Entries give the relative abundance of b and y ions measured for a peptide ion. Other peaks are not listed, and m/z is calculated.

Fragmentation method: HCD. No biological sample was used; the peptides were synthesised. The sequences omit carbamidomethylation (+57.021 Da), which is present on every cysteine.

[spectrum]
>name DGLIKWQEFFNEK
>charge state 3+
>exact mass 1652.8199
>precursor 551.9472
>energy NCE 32
# m/z intensità assegnazione
147.113 17.0 y_1
173.056 32.0 b_2
269.137 2.0 y_4^2
276.155 15.0 y_2
286.140 58.0 b_3
342.671 6.0 y_5^2
390.198 38.0 y_3
399.224 8.0 b_4
421.232 1.0 b_7^2
485.753 3.0 b_8^2
537.267 68.0 y_4
564.261 6.0 y_8^2
628.309 100.0 y_9^2
684.335 68.0 y_5
684.851 79.0 y_10^2
689.843 2.0 b_11^2
713.398 8.0 b_6
741.393 13.0 y_11^2
769.904 7.0 y_12^2
813.378 54.0 y_6
841.457 6.0 b_7
941.436 31.0 y_7
970.499 5.0 b_8
1127.516 85.0 y_8
1255.611 6.0 y_9

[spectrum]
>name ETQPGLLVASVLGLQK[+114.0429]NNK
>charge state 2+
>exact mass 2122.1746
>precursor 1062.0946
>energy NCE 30
# m/z intensità assegnazione
147.113 4.0 y_1
261.156 10.0 y_2
359.156 7.0 b_3
375.199 13.0 y_3
617.337 32.0 y_4
626.314 19.0 b_6
739.398 18.0 b_7
745.395 21.0 y_5
749.441 5.0 y_13^2
838.467 12.0 b_8
858.479 15.0 y_6
883.020 100.0 y_16^2
909.504 10.0 b_9
915.501 62.0 y_7
1028.585 47.0 y_8
1127.653 14.0 y_9
1214.685 37.0 y_10
1285.722 50.0 y_11
1384.791 35.0 y_12
1497.875 29.0 y_13
1765.033 20.0 y_16

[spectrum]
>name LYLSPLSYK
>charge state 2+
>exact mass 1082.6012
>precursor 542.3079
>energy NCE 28
# m/z intensità assegnazione
277.155 39.0 b_2
304.176 3.0 y_5^2
310.176 2.0 y_2
390.239 4.0 b_3
397.208 5.0 y_3
477.271 2.0 b_4
485.766 2.0 y_8^2
607.345 24.0 y_5
694.377 39.0 y_6
807.461 100.0 y_7
970.524 23.0 y_8

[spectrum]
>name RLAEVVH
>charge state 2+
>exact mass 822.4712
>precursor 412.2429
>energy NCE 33
# m/z intensità assegnazione
156.077 100.0 y_1
255.145 8.0 y_2
341.230 2.0 b_3
470.272 43.0 b_4
569.341 42.0 b_5
668.409 31.0 b_6